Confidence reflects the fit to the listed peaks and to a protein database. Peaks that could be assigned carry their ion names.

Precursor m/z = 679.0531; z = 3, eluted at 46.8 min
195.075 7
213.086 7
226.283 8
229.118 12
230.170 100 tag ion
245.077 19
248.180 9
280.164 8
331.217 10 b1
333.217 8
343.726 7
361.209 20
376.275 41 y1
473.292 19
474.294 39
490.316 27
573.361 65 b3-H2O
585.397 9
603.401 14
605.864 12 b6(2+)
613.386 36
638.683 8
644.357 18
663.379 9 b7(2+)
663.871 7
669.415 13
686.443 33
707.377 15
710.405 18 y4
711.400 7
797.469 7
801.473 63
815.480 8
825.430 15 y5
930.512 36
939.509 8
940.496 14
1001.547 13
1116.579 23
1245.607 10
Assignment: (+229.16)-TIFFK(+229.16)DDGNYK(+229.16) [85%]; else (+229.16)-TIFFK(+229.16)DDGYNK(+229.16) [5%]
Mods: a TMT 6/10/11-plex tag on the N-terminus, a TMT 6/10/11-plex tag on K5 and a TMT 6/10/11-plex tag on K11
Chemical formula: C87[13C]12H150N17[15N]3O25
Precursor mass error: -1.0 ppm
Backbone bonds with an ion: 4 of 10
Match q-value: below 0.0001
Protein's organism: Aequorea victoria
Precursor neutral mass: 2034.137 Da

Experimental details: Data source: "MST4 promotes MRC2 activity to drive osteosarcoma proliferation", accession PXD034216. Biological source: Homo sapiens. Sample conditions: strain: SaOS-2; material: osteosarcoma cells; tmt mix: MST4 overexpression and empty vector control, three replicates each. The protein sample was treated with trypsin for digestion. Instrument: Orbitrap Fusion; fragmentation: HCD.